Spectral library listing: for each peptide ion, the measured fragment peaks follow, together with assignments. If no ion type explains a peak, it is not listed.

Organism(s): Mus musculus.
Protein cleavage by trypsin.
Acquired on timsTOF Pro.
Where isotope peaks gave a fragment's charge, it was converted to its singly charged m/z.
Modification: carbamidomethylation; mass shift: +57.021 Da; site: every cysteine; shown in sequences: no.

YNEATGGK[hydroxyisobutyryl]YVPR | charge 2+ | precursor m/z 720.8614
272.17 | 0.057 <y2>
278.11 | 0.038 <b2>
371.24 | 0.034 <y3>
407.16 | 0.062 <b3>
461.17 | 0.013 <b4-NH3>
478.19 | 0.038 <b4>
534.30 | 0.026 <y4>
561.23 | 0.039 <b5-H2O>
573.79 | 0.015 <y10-NH3++>
579.24 | 0.020 <b5>
636.26 | 0.028 <b6>
748.44 | 0.023 <y5>
805.46 | 0.063 <y6>
862.48 | 0.237 <y7>
889.40 | 0.012 <b8-H2O>
907.42 | 0.019 <b8>
963.53 | 0.234 <y8>
1034.56 | 0.107 <y9>
1145.60 | 0.015 <y10-H2O>
1152.53 | 0.014 <b10-NH3>
1163.61 | 0.131 <y10>
1169.55 | 0.079 <b10>
1277.65 | 0.041 <y11>
1440.71 | 1.000 <precursor>
Match probability: 90%

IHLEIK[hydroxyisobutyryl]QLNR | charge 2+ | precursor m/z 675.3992
251.15 | 0.018 <b2>
364.23 | 0.018 <b3>
493.28 | 0.014 <b4>
530.31 | 0.011 <y4>
606.36 | 0.017 <b5>
744.44 | 0.035 <y5>
857.52 | 0.026 <y6>
986.56 | 0.067 <y7>
1099.65 | 0.120 <y8>
1236.71 | 0.087 <y9>
1349.79 | 1.000 <precursor>
Match probability: 90%